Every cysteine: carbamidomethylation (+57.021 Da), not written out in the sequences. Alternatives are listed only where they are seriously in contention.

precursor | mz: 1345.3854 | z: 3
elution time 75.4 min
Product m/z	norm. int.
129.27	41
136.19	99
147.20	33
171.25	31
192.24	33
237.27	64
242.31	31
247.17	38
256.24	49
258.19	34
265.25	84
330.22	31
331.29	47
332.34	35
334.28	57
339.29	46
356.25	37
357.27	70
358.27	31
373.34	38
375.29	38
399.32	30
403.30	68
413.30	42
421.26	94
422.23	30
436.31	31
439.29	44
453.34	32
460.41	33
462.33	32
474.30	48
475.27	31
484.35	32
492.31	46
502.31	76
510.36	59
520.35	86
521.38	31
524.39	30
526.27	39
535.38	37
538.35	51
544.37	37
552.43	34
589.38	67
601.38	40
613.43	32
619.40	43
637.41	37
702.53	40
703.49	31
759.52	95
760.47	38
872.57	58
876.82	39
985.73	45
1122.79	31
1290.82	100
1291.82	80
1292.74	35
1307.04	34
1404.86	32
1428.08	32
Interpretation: YTSSVVIDESVIQGIKDAASFAPLHNPAHLIGIEEALK as its M+1 isotope (0.75); or YTSSVVIDESVIQGIKDAASFAPLHN[Deamidated]PAHLIGIEEALK (0.10)
Peak assignments under the best match: immonium Y at 136.19, y1 at 147.20, a2 at 237.27, y2-H2O at 242.31, b2-H2O at 247.17, b2 at 265.25, y3 at 331.29, b3-H2O at 334.28, b4-H2O at 421.26, b4-H2O iso1 at 422.23, b4 at 439.29, y4 at 460.41, b5-H2O at 520.35, b5-H2O iso1 at 521.38, b5 at 538.35, y5 at 589.38, b6-H2O at 619.40, b6 at 637.41, y6 at 702.53, y7 at 759.52, y7 iso1 at 760.47, y8 at 872.57, y9 at 985.73, y10 at 1122.79, y12 at 1290.82, y12 iso1 at 1291.82, y25^2 at 1307.04, y13 at 1404.86

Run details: Sample source (organism): Escherichia coli. Sample details: material: cell pellet; medium: Mueller-Hinton II broth; time: overnight culture. Digestion enzyme: trypsin. The instrument in this experiment was Orbitrap Fusion Lumos; ions were fragmented by HCD. MS2 resolution: low (0.5 m/z tolerance).